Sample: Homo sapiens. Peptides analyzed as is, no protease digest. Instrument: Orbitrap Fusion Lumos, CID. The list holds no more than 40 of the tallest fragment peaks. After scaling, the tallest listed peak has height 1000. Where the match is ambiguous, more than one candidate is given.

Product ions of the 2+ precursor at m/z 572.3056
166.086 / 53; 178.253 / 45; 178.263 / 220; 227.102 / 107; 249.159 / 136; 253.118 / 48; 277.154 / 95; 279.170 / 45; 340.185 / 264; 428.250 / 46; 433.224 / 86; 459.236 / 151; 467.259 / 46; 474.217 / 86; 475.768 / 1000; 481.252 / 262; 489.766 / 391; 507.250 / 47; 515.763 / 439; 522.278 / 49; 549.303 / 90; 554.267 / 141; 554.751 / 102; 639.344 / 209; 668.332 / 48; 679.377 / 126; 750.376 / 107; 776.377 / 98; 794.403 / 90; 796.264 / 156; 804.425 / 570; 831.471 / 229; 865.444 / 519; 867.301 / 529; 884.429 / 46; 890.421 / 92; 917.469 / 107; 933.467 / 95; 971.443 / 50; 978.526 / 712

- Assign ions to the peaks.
  166.086,y1
279.170,y2
804.425,y7
933.467,y8
515.763,y9²⁺
340.185,b3
679.377,b6
794.403,b7
865.444,b8
433.224,b8²⁺
978.526,b9
489.766,b9²⁺
507.250,y9-NH3²⁺
481.252,b9-NH3²⁺
227.102,internal-PE
428.250,internal-KDAI
639.344,internal-PNKDAI

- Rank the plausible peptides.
  LPEPNKDAIF, almost certain, 99%

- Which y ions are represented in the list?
  y1, y2, y7, y8 and y9.

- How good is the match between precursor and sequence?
  Error in ppm: -0.5 (calculated m/z 572.3059).